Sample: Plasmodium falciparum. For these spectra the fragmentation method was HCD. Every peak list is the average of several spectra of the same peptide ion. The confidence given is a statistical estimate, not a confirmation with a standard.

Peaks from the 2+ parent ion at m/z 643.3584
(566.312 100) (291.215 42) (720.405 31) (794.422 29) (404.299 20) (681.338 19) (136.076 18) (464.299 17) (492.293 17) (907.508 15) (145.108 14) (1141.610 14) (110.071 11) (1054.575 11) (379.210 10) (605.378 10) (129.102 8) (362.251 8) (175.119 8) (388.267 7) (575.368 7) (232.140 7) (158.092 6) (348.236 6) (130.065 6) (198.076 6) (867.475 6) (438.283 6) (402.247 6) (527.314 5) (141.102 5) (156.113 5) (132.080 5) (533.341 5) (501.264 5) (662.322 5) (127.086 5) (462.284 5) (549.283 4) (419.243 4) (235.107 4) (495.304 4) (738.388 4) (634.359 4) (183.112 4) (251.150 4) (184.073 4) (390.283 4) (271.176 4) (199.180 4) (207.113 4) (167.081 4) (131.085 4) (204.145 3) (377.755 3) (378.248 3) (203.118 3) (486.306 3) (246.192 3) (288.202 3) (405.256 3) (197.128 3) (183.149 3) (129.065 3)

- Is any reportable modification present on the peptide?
  Yes. Modification list: an iTRAQ 4-plex tag on the N-terminus.

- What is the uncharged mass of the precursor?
  M = (m/z − 1.00728) × 2 = 1284.702 Da.

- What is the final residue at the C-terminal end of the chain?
  Arginine (R)

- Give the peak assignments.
  175.119 (y(1)), 288.202 (y(2)), 419.243 (y(3)), 566.312 (y(4)), 681.338 (y(5)), 794.422 (y(6)), 907.508 (y(7)), 1054.575 (y(8)), 232.140 (b(1)), 379.210 (b(2)), 492.293 (b(3)), 605.378 (b(4)), 720.405 (b(5)), 867.475 (b(6)), 158.092 (y(1)-NH3), 271.176 (y(2)-NH3), 549.283 (y(4)-NH3), 204.145 (a(1)), 464.299 (a(3)), 634.359 (prec-H2O++), 145.108 (tag ion)

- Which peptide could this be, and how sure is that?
  [+144.1021]-SFILDFMLR 99%

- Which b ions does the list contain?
  b1, b2, b3, b4, b5 and b6.

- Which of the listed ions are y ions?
  y1, y2, y3, y4, y5, y6, y7 and y8.

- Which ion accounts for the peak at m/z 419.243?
  Ion: y(3). m/z: 419.243. Corresponds to the last 3 residues (MLR), charge 1+.